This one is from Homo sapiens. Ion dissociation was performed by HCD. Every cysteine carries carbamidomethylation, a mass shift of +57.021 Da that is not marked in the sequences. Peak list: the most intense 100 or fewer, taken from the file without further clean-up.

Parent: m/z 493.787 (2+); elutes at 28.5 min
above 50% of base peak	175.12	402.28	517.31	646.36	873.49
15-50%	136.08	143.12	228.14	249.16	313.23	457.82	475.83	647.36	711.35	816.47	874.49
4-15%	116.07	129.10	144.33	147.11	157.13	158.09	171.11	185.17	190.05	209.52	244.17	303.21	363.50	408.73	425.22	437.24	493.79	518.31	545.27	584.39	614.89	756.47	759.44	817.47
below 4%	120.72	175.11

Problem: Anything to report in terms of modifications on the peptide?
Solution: Negative.

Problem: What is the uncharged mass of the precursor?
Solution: 985.559 Da = 2 × (m/z − 1.00728).

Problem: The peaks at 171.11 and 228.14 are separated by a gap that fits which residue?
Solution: Taking the difference yields 57.03, in agreement with glycine (G), residue mass 57.02.

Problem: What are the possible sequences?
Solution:
1) IGGLEDVKR 0.99

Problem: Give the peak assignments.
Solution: 143.12 = a2 | 158.09 = y1-NH3 | 171.11 = b2 | 175.12 = y1 | 228.14 = b3 | 303.21 = y2 | 402.28 = y3 | 408.73 = y7^2+ | 437.24 = y8^2+ | 493.79 = parent^2+ | 517.31 = y4 | 518.31 = y4 M+1 | 646.36 = y5 | 647.36 = y5 M+1 | 759.44 = y6 | 816.47 = y7 | 817.47 = y7 M+1 | 873.49 = y8 | 874.49 = y8 M+1

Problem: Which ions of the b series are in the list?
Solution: b2 and b3.

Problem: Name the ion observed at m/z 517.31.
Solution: m/z 517.31 is identified as y4, representing the last 4 residues (DVKR), charge 1+.

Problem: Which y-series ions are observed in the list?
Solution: y1, y2, y3, y4, y5, y6, y7 and y8.

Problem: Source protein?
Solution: Transitional endoplasmic reticulum ATPase (VCP, P55072), residues 479 to 487.